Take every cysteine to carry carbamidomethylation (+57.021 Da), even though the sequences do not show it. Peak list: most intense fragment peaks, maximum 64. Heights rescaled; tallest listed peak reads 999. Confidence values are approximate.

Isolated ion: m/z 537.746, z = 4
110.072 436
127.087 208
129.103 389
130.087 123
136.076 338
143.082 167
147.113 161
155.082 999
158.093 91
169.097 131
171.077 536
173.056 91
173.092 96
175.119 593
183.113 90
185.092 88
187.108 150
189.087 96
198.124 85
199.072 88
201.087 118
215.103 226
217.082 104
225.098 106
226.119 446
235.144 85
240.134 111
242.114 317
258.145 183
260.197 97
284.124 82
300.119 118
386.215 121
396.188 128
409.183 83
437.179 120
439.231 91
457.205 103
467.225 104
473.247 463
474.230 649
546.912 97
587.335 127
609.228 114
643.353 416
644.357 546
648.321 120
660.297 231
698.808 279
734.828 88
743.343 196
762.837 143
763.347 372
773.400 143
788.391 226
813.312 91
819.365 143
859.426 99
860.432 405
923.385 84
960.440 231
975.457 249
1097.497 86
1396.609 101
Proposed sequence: DGLPGAP(+15.99)GAP(+15.99)GEHGDKGEP(+15.99)GER
ID confidence: 0.35
Also possible: anything else, probability 0.65
Ions assigned:
110.072 436 imm(H)
127.087 208 ?
129.103 389 ?
130.087 123 ?
136.076 338 ?
143.082 167 ?
147.113 161 ?
155.082 999 ?
158.093 91 y1-17
169.097 131 ?
171.077 536 ?
173.056 91 b2
173.092 96 ?
175.119 593 y1
183.113 90 ?
185.092 88 ?
187.108 150 ?
189.087 96 ?
198.124 85 ?
199.072 88 ?
201.087 118 ?
215.103 226 ?
217.082 104 ?
225.098 106 ?
226.119 446 internal-PGA
235.144 85 ?
240.134 111 ?
242.114 317 internal-GAP(+15.99)
258.145 183 a3
260.197 97 ?
284.124 82 ?
300.119 118 internal-P(+15.99)GE
386.215 121 ?
396.188 128 internal-PGAP(+15.99)G
409.183 83 ?
437.179 120 internal-P(+15.99)GEH
439.231 91 ?
457.205 103 y4-17
467.225 104 internal-PGAP(+15.99)GA
473.247 463 ?
474.230 649 y4
546.912 97 ?
587.335 127 ?
609.228 114 internal-P(+15.99)GEHGD
643.353 416 ?
644.357 546 ?
648.321 120 ?
660.297 231 y6
698.808 279 y13^2+
734.828 88 ?
743.343 196 ?
762.837 143 y15^2+
763.347 372 ?
773.400 143 ?
788.391 226 y7
813.312 91 ?
819.365 143 y16^2+
859.426 99 ?
860.432 405 ?
923.385 84 ?
960.440 231 y9
975.457 249 ?
1097.497 86 y10
1396.609 101 y13

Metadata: Species: Mus musculus. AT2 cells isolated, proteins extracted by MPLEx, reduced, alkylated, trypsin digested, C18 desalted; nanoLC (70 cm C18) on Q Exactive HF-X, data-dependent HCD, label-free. Experimental condition: strain: C57BL/6J; material: isolated lung alveolar type 2 cells; genotype: Sftpc I73T knock-in (I73T/CreERT). Enzymatic digestion was performed using trypsin. Ions fragmented via HCD.